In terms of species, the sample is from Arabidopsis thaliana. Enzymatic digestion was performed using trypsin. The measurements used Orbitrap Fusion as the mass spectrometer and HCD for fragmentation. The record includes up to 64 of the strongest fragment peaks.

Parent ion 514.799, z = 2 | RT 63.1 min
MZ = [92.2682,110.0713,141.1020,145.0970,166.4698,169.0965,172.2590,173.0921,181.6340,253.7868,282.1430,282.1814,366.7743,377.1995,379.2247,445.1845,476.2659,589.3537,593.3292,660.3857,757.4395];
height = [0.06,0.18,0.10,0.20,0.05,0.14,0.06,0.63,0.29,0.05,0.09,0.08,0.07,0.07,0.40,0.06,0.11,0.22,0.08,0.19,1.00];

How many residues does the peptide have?
The peptide is 10 residues long.

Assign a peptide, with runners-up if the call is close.
TAVPALVMAR (99%)

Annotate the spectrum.
377.20  y3
476.27  y4
589.35  y5
660.39  y6
757.44  y7
379.22  y7++
173.09  b2
145.10  a2
141.10  int. PA-CO
169.10  int. PA
282.18  int. PAL

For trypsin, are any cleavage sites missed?
No.